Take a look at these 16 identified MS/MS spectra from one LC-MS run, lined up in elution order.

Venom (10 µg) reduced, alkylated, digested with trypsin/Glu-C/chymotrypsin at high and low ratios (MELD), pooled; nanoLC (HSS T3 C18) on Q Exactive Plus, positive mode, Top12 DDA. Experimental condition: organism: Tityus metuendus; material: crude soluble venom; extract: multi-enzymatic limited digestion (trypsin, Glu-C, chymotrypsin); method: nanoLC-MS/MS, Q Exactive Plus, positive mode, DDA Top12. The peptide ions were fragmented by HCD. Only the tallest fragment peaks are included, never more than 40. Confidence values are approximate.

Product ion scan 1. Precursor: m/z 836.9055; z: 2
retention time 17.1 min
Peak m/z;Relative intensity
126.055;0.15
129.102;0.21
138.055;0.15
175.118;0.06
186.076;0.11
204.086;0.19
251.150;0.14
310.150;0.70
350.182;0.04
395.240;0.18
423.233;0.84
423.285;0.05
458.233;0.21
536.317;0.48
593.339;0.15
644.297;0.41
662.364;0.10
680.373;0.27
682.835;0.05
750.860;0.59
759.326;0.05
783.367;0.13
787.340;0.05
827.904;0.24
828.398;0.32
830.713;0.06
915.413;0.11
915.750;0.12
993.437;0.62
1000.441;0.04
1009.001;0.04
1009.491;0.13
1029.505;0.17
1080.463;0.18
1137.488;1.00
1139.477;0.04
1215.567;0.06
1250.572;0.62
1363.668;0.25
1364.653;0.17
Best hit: TAHLIGSPHDGEGPER
Conf.: confident
Monoisotopic mass: 1671.7965 Da
Share of listed intensity explained: 75%
Cleavages seen: 10 of 15
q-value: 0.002
Residues whose order the peaks leave open: T1-A2, P8-H9, G11-E12, G13-E15
Ion assignments: 175.118 = y1, 458.233 = y4, 644.297 = y6, 759.326 = y7, 993.437 = y9, 1080.463 = y10, 1137.488 = y11, 1250.572 = y12, 750.860 = y14²⁺, 310.150 = b3, 423.233 = b4, 536.317 = b5, 593.339 = b6, 680.373 = b7, 1029.505 = b10, 1215.567 = b12, 662.364 = b7-H2O, 395.240 = a4, 827.904 = prec-H2O²⁺, 251.150 = int. HL

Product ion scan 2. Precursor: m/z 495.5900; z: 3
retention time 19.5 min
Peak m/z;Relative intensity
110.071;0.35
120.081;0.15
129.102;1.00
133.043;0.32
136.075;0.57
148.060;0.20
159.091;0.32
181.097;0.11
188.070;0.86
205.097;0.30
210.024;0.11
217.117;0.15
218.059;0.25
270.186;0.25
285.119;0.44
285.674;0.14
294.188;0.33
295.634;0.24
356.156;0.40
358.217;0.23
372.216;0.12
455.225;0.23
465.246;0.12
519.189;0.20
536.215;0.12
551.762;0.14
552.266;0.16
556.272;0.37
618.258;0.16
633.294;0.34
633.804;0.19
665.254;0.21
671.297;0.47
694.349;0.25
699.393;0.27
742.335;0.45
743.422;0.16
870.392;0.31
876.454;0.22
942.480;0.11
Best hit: KKNMLGAADTVAHE
Conf.: confident
Monoisotopic mass: 1483.7453 Da
Share of listed intensity explained: 41%
Cleavages seen: 9 of 13
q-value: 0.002
Residues whose order the peaks leave open: N3-L5, G6-A7
Ion assignments: 148.060 = y1, 285.119 = y2, 356.156 = y3, 455.225 = y4, 556.272 = y5, 671.297 = y6, 742.335 = y7, 870.392 = y9, 129.102 = b2²⁺, 743.422 = b7, 372.216 = b7²⁺, 465.246 = b9²⁺, 110.071 = immonium H

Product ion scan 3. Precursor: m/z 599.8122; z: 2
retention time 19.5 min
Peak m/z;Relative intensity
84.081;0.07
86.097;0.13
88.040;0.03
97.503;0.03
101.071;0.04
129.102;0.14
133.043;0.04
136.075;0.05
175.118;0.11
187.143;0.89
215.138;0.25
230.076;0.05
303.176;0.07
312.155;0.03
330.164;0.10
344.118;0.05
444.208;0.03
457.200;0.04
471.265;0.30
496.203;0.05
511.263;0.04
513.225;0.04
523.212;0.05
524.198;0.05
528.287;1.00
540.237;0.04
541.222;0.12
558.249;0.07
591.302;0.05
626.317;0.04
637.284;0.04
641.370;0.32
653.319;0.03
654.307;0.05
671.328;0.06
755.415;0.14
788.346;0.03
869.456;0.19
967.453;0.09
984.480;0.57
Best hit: TLDNNLGPAQR
Conf.: confident
Monoisotopic mass: 1197.6102 Da
Share of listed intensity explained: 89%
Cleavages seen: 8 of 10
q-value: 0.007
Residues whose order the peaks leave open: T1-L2, P8-A9
Ion assignments: 175.118 = y1, 303.176 = y2, 471.265 = y4, 528.287 = y5, 641.370 = y6, 755.415 = y7, 869.456 = y8, 984.480 = y9, 215.138 = b2, 330.164 = b3, 444.208 = b4, 558.249 = b5, 671.328 = b6, 511.263 = y5-NH3, 967.453 = y9-NH3, 312.155 = b3-H2O, 540.237 = b5-H2O, 541.222 = b5-NH3, 653.319 = b6-H2O, 654.307 = b6-NH3, 187.143 = a2, 591.302 = prec-NH3²⁺, 230.076 = int. DN, 344.118 = int. DNN, 457.200 = int. LDNN, 86.097 = immonium L/I, 88.040 = immonium D, 101.071 = immonium Q

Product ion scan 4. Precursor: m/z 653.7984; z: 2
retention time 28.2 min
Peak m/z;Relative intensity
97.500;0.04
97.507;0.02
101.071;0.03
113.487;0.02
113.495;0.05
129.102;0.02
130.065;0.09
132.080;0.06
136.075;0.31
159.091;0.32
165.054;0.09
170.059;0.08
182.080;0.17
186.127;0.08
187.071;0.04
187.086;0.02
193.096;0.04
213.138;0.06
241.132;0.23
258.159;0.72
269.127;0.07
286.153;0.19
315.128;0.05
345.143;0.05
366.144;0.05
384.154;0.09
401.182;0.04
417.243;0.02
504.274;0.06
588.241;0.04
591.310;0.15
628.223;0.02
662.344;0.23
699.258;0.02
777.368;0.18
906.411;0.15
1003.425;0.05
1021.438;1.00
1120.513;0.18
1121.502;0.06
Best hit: WVDEDASSLRE
Conf.: confident
Monoisotopic mass: 1305.5837 Da
Share of listed intensity explained: 64%
Cleavages seen: 9 of 10
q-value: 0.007
Residues whose order the peaks leave open: R10-E11
Ion assignments: 417.243 = y3, 504.274 = y4, 591.310 = y5, 662.344 = y6, 777.368 = y7, 906.411 = y8, 1021.438 = y9, 1120.513 = y10, 286.153 = b2, 401.182 = b3, 1003.425 = b9, 258.159 = a2, 187.071 = int. DA, 159.091 = immonium W

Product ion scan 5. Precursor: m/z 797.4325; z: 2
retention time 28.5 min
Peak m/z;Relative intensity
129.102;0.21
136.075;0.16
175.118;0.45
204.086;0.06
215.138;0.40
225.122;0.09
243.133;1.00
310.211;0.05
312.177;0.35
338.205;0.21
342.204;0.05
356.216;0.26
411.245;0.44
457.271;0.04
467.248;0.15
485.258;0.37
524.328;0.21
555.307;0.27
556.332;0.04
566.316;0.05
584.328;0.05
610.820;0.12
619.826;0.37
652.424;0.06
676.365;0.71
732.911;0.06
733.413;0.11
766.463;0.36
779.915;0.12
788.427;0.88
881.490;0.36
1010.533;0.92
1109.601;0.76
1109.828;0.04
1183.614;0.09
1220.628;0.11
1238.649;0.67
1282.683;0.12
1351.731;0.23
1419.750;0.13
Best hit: ELIEVEDNKIVHR
Conf.: confident
Monoisotopic mass: 1592.8522 Da
Share of listed intensity explained: 93%
Cleavages seen: 12 of 12
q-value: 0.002
Residues whose order the peaks leave open: none
Ion assignments: 175.118 = y1, 312.177 = y2, 411.245 = y3, 524.328 = y4, 652.424 = y5, 766.463 = y6, 881.490 = y7, 1010.533 = y8, 1109.601 = y9, 555.307 = y9²⁺, 1238.649 = y10, 619.826 = y10²⁺, 1351.731 = y11, 676.365 = y11²⁺, 732.911 = y12²⁺, 243.133 = b2, 356.216 = b3, 485.258 = b4, 584.328 = b5, 1183.614 = b10, 1282.683 = b11, 1419.750 = b12, 1220.628 = y10-H2O, 610.820 = y10-H2O²⁺, 225.122 = b2-H2O, 338.205 = b3-H2O, 467.248 = b4-H2O, 566.316 = b5-H2O, 215.138 = a2, 556.332 = a5, 788.427 = prec-H2O²⁺, 733.413 = y12²⁺ M+1

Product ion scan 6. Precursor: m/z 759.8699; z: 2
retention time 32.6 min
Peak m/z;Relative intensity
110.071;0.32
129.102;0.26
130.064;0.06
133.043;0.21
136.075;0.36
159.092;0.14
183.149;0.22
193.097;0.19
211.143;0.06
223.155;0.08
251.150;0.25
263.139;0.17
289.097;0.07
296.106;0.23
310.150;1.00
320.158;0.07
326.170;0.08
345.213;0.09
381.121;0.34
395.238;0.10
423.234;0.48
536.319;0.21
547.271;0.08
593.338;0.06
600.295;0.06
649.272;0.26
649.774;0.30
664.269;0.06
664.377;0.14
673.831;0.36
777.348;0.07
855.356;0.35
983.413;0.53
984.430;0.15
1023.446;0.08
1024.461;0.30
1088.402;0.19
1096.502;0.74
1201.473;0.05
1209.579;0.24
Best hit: TAHLIGAPHDGEGPF
Conf.: confident
Monoisotopic mass: 1517.7263 Da
Share of listed intensity explained: 57%
Cleavages seen: 8 of 14
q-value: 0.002
Residues whose order the peaks leave open: T1-A2, P8-E12, P14-F15
Ion assignments: 263.139 = y2, 320.158 = y3, 855.356 = y8, 983.413 = y10, 1096.502 = y11, 1209.579 = y12, 673.831 = y13²⁺, 310.150 = b3, 423.234 = b4, 536.319 = b5, 593.338 = b6, 664.377 = b7, 600.295 = b12²⁺, 395.238 = a4, 223.155 = int. HL-CO, 251.150 = int. HL, 110.071 = immonium H

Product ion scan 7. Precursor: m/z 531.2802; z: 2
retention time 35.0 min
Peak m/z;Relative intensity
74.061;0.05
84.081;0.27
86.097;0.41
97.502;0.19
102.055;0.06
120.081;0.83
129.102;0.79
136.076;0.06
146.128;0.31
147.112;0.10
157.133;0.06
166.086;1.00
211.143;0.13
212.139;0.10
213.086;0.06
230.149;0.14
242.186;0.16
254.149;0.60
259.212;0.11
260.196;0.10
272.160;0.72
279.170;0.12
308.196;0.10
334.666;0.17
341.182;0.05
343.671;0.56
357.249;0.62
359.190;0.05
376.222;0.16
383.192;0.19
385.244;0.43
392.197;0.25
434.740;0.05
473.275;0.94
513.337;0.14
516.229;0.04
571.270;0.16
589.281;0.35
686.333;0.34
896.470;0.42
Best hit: TKETEPPLF
Conf.: probable
Monoisotopic mass: 1060.5441 Da
Share of listed intensity explained: 60%
Cleavages seen: 6 of 8
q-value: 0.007
Residues whose order the peaks leave open: T1-K2, T4-E5
Ion assignments: 166.086 = y1, 279.170 = y2, 376.222 = y3, 473.275 = y4, 230.149 = b2, 359.190 = b3, 589.281 = b5, 686.333 = b6, 343.671 = b6²⁺, 392.197 = b7²⁺, 896.470 = b8, 212.139 = b2-H2O, 341.182 = b3-H2O, 571.270 = b5-H2O, 334.666 = b6-H2O²⁺, 383.192 = b7-H2O²⁺, 74.061 = a1, 211.143 = int. PL, 308.196 = int. PPL, 84.081 = immonium K-NH3, 86.097 = immonium L/I, 102.055 = immonium E, 120.081 = immonium F

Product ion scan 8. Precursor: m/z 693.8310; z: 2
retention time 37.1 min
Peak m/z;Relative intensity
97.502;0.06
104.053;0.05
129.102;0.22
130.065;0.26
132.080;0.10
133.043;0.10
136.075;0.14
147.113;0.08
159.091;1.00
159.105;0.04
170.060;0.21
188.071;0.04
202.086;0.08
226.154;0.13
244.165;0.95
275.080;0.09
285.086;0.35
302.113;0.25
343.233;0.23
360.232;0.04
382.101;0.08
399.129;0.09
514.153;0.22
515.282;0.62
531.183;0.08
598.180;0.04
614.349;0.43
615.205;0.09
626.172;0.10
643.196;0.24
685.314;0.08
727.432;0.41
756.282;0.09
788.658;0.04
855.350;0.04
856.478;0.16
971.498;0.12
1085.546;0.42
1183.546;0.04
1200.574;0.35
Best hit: WDNDELVGDVPK
Conf.: confident
Monoisotopic mass: 1385.6463 Da
Share of listed intensity explained: 77%
Cleavages seen: 10 of 11
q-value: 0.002
Residues whose order the peaks leave open: G8-D9
Ion assignments: 147.113 = y1, 244.165 = y2, 343.233 = y3, 515.282 = y5, 614.349 = y6, 727.432 = y7, 856.478 = y8, 971.498 = y9, 1085.546 = y10, 1200.574 = y11, 302.113 = b2, 531.183 = b4, 129.102 = y1-H2O, 226.154 = y2-H2O, 1183.546 = y11-NH3, 399.129 = b3-NH3, 514.153 = b4-NH3, 643.196 = b5-NH3, 756.282 = b6-NH3, 855.350 = b7-NH3, 685.314 = prec-NH3²⁺, 159.091 = immonium W

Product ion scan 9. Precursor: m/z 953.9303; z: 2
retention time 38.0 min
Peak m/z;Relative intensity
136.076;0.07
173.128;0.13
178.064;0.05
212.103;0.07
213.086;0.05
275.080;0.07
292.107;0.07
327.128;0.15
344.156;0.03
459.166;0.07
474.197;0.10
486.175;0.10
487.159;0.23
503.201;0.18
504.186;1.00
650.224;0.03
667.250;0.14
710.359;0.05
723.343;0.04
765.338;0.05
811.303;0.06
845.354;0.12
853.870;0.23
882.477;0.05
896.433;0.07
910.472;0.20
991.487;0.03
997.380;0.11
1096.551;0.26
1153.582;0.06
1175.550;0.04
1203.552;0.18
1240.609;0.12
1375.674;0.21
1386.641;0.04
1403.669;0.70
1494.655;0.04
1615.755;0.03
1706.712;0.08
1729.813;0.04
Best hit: SLPDNRNIWGSYPNNCG
Conf.: probable
Monoisotopic mass: 1905.8428 Da
Share of listed intensity explained: 78%
Cleavages seen: 7 of 16
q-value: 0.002
Residues whose order the peaks leave open: S1-L2, P3-D4, N5-I8, P13-G17
Ion assignments: 504.186 = y5, 667.250 = y6, 811.303 = y8, 997.380 = y9, 1494.655 = y13, 853.870 = y15²⁺, 910.472 = b8, 1096.551 = b9, 1153.582 = b10, 1240.609 = b11, 1403.669 = b12, 275.080 = y3-H2O, 487.159 = y5-NH3, 650.224 = y6-NH3, 845.354 = y15-NH3²⁺, 1386.641 = b12-NH3, 173.128 = a2, 882.477 = a8, 1375.674 = a12, 212.103 = int. PN, 213.086 = int. PD, 327.128 = int. PDN, 710.359 = int. PDNRNI, 136.076 = immonium Y

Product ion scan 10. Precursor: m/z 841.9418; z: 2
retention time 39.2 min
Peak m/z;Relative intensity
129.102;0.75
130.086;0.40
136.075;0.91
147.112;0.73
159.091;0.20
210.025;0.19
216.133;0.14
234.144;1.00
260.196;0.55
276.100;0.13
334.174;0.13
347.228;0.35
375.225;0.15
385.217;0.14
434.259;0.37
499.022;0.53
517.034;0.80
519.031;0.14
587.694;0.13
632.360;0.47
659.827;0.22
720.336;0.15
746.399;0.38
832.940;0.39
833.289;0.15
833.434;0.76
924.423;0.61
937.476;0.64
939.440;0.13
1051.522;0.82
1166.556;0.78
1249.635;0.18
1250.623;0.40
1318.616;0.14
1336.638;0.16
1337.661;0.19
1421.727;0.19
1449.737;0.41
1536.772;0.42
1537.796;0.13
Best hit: IRDYFLENPTSLSK
Conf.: confident
Monoisotopic mass: 1681.8675 Da
Share of listed intensity explained: 62%
Cleavages seen: 7 of 13
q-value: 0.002
Residues whose order the peaks leave open: I1-D3, Y4-E7, P9-T10
Ion assignments: 147.112 = y1, 234.144 = y2, 347.228 = y3, 434.259 = y4, 632.360 = y6, 746.399 = y7, 385.217 = b3, 937.476 = b7, 1051.522 = b8, 1249.635 = b10, 1336.638 = b11, 1449.737 = b12, 1536.772 = b13, 129.102 = y1-H2O, 130.086 = y1-NH3, 216.133 = y2-H2O, 659.827 = b11-H2O²⁺, 832.940 = prec-H2O²⁺, 833.434 = prec-NH3²⁺, 136.075 = immonium Y

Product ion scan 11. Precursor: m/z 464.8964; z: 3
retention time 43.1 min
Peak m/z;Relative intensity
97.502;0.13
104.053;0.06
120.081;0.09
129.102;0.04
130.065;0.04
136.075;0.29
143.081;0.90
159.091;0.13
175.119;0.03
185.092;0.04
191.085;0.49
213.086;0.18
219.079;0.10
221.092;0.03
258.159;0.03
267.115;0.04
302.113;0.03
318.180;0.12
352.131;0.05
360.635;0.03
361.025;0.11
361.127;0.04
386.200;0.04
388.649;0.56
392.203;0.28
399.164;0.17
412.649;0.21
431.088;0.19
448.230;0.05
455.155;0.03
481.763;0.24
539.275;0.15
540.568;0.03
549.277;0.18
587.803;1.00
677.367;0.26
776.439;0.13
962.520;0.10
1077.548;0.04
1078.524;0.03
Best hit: SMPDWVKTWSR
Conf.: confident
Monoisotopic mass: 1391.6656 Da
Share of listed intensity explained: 55%
Cleavages seen: 8 of 10
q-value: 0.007
Residues whose order the peaks leave open: S1-M2, W9-S10
Ion assignments: 175.119 = y1, 448.230 = y3, 549.277 = y4, 677.367 = y5, 776.439 = y6, 962.520 = y7, 481.763 = y7²⁺, 1077.548 = y8, 539.275 = y8²⁺, 587.803 = y9²⁺, 392.203 = y9³⁺, 219.079 = b2, 191.085 = a2, 185.092 = int. PD-CO, 213.086 = int. PD, 302.113 = int. DW, 399.164 = int. PDW, 104.053 = immonium M, 159.091 = immonium W

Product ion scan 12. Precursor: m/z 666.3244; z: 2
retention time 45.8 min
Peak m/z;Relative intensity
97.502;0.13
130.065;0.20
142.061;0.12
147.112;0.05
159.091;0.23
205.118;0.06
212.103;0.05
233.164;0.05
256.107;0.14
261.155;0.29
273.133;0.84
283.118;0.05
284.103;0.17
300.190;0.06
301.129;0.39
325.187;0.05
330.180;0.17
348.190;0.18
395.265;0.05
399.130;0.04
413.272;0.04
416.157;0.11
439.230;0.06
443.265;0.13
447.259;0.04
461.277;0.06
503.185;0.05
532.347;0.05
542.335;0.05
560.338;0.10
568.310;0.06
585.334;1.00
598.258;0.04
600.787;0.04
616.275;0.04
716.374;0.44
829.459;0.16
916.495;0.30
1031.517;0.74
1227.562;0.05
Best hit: NWDSLMPNINK
Conf.: confident
Monoisotopic mass: 1330.6340 Da
Share of listed intensity explained: 76%
Cleavages seen: 7 of 10
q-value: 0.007
Residues whose order the peaks leave open: N1-W2, P7-I9
Ion assignments: 147.112 = y1, 261.155 = y2, 585.334 = y5, 716.374 = y6, 829.459 = y7, 916.495 = y8, 1031.517 = y9, 301.129 = b2, 416.157 = b3, 503.185 = b4, 616.275 = b5, 568.310 = y5-NH3, 600.787 = y10-NH3²⁺, 283.118 = b2-H2O, 284.103 = b2-NH3, 399.130 = b3-NH3, 598.258 = b5-H2O, 273.133 = a2, 212.103 = int. PN, 325.187 = int. PNI, 439.230 = int. PNIN, 159.091 = immonium W

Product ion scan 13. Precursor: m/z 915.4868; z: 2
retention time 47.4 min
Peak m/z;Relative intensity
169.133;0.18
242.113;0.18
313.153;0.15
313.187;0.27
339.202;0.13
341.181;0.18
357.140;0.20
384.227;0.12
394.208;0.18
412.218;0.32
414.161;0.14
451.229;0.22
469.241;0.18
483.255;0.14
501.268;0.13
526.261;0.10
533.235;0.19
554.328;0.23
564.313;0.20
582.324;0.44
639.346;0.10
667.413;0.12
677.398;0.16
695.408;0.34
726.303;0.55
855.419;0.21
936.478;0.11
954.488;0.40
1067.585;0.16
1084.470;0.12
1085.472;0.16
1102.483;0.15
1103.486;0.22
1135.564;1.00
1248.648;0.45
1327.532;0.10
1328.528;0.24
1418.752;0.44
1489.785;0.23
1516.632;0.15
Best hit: SGPVAGILPNEGKLDTVY
Conf.: probable
Monoisotopic mass: 1828.9571 Da
Share of listed intensity explained: 59%
Cleavages seen: 6 of 17
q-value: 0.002
Residues whose order the peaks leave open: S1-P3, P9-Y18
Ion assignments: 1135.564 = y10, 1248.648 = y11, 1418.752 = y13, 1489.785 = y14, 242.113 = b3, 341.181 = b4, 412.218 = b5, 469.241 = b6, 582.324 = b7, 695.408 = b8, 394.208 = b5-H2O, 451.229 = b6-H2O, 564.313 = b7-H2O, 677.398 = b8-H2O, 313.187 = a4, 384.227 = a5, 554.328 = a7, 667.413 = a8, 526.261 = int. PNEGK, 639.346 = int. PNEGKL

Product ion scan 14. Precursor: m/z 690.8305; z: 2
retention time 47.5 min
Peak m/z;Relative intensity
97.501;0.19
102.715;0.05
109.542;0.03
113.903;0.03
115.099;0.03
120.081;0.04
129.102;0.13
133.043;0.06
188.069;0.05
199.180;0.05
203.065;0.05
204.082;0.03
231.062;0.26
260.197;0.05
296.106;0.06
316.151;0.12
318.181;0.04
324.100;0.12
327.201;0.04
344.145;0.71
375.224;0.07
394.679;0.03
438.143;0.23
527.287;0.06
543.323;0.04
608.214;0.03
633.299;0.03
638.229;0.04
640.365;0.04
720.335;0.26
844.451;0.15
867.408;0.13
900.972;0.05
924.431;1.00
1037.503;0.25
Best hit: DDLLGFSEEDLK
Conf.: confident
Monoisotopic mass: 1379.6456 Da
Share of listed intensity explained: 69%
Cleavages seen: 8 of 11
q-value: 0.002
Residues whose order the peaks leave open: L11-K12
Ion assignments: 260.197 = y2, 375.224 = y3, 633.299 = y5, 720.335 = y6, 867.408 = y7, 924.431 = y8, 1037.503 = y9, 231.062 = b2, 344.145 = b3, 129.102 = y1-H2O, 203.065 = a2, 316.151 = a3, 318.181 = int. LGF, 120.081 = immonium F

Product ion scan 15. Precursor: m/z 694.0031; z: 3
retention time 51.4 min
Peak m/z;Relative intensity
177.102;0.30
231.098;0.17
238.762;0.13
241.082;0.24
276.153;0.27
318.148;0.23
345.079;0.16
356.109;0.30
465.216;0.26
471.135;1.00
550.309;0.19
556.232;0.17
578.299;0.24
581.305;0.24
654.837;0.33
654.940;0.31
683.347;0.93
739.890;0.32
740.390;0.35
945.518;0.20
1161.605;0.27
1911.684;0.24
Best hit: EEDDLLGFSEEDLKAIKE
Conf.: probable
Monoisotopic mass: 2078.9896 Da
Share of listed intensity explained: 68%
Cleavages seen: 6 of 17
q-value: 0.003
Residues whose order the peaks leave open: E1-L5, S9-E10, E11-I16, K17-E18
Ion assignments: 276.153 = y2, 945.518 = y8, 1161.605 = y10, 581.305 = y10²⁺, 654.837 = y11²⁺, 683.347 = y12²⁺, 739.890 = y13²⁺, 241.082 = b2-H2O, 356.109 = b3-H2O, 471.135 = b4-H2O, 231.098 = a2, 740.390 = y13²⁺ M+1

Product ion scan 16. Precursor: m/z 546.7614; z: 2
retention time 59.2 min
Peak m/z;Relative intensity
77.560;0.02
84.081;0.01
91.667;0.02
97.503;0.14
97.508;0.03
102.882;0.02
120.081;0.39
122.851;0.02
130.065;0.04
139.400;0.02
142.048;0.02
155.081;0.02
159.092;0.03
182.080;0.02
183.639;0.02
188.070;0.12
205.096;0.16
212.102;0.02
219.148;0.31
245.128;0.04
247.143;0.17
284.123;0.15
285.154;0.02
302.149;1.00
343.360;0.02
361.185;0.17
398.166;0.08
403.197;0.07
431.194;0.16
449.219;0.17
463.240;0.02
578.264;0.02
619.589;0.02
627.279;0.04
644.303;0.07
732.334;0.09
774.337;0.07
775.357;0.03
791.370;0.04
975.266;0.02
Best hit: FVNPGEFPW
Conf.: probable
Monoisotopic mass: 1091.5076 Da
Share of listed intensity explained: 82%
Cleavages seen: 6 of 8
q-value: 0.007
Residues whose order the peaks leave open: F1-V2, P4-G5
Ion assignments: 205.096 = y1, 302.149 = y2, 449.219 = y3, 578.264 = y4, 732.334 = y6, 247.143 = b2, 361.185 = b3, 644.303 = b6, 791.370 = b7, 627.279 = b6-NH3, 774.337 = b7-NH3, 219.148 = a2, 155.081 = int. PG, 212.102 = int. NP, 245.128 = int. FP, 284.123 = int. PGE, 398.166 = int. NPGE, 431.194 = int. PGEF, 120.081 = immonium F, 159.092 = immonium W